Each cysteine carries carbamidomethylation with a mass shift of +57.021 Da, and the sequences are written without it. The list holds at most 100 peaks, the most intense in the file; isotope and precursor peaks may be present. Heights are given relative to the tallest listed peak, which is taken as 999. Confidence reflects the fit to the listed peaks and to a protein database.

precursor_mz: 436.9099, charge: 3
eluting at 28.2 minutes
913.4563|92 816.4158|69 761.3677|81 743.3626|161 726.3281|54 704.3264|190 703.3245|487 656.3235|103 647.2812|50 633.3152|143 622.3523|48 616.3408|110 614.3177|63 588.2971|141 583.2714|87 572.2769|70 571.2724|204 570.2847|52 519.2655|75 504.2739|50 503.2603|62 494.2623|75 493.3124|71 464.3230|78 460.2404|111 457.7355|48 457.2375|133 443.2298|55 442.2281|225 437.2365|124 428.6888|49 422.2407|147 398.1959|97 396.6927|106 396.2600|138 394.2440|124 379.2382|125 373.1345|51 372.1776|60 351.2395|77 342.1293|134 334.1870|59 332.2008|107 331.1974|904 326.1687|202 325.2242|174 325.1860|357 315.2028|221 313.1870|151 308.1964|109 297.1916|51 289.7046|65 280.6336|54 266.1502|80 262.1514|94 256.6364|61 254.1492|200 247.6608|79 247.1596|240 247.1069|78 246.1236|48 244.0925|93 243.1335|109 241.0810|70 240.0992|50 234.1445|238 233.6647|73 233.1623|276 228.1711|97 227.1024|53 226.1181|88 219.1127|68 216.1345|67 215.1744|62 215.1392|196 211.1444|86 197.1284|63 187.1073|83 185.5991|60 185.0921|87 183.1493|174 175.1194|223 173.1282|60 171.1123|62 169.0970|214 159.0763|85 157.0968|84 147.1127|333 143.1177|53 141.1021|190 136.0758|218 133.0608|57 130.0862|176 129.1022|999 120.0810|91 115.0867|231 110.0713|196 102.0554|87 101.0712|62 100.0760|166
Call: GLPKPTASPTPDK
Est. probability: 90%
Modifications: none
Theoretical neutral mass: 1307.7085 Da
Precursor mass error: -0.5 ppm
Matched intensity: 22%
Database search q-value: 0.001
From protein: Leucine, glutamate and lysine rich 1 (Lekr1, A0A571BF98)
Species: Mus musculus
Neutral mass: 1307.708 Da
Residues the ladder does not order: G1-L2, P3-K4, T6-P9, T10-D12
Assigned peaks: y1-H2O at 129.1022, y1-NH3 at 130.0862, a2 at 143.1177, y1 at 147.1127, b2 at 171.1123, b5²⁺ at 247.1596, b5²⁺ 13C at 247.6608, b4-NH3 at 379.2382, b4 at 396.2600, y4-H2O at 442.2281, y4-H2O 13C at 443.2298, y9²⁺ at 457.2375, y9²⁺ 13C at 457.7355, y4 at 460.2404, b5 at 493.3124, y8 at 816.4158, y9 at 913.4563

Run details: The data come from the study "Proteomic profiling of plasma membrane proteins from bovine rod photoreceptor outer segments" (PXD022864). The study's record names Bos taurus and Mus musculus. Experimental condition: material: retina serial section; section number: 2. Protein digestion was performed with trypsin. MS instrument: Q Exactive HF | fragmentation: HCD.